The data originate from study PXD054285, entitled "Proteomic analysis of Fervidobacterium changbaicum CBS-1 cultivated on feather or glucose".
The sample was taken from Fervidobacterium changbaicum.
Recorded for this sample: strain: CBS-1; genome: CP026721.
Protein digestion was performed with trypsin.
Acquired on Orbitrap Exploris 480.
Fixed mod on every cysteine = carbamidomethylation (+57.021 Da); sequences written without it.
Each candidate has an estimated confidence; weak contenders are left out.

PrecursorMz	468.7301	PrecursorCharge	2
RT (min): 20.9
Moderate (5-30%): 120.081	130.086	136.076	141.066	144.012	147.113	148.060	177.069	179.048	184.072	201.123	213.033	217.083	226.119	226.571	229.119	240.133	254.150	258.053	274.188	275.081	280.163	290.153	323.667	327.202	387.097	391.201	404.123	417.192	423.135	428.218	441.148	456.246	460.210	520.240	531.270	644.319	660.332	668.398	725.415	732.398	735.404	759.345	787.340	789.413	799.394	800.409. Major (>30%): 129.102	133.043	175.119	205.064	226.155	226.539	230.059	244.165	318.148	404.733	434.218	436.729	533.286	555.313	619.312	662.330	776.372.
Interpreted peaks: 129.10 y1-18, 130.09 y1-17, 141.07 b2-64, 147.11 y1, 177.07 a2, 205.06 b2, 226.16 y2-18, 244.17 y2, 254.15 b3-64, 290.15 a3, 318.15 b3, 327.20 y3-64, 391.20 y3, 436.73 prec-64^2, 456.25 y4-64, 520.24 y4, 555.31 y5-64, 619.31 y5, 668.40 y6-64, 725.42 y7-64, 732.40 y6, 789.41 y7
Candidates: {"M[+15.9949]GIVEM[+15.9949]PK": "confident"}
Modifications: oxidation on M1 and oxidation on M6
Elemental formula: C39H69N9O13S2
Precursor error: +0.0 ppm
Source protein: ABC transporter substrate-binding protein (CBS1_05495, A0ABX5QRX1)
Location: 277-284
Organism: Fervidobacterium changbaicum
Neutral mass: 935.446 Da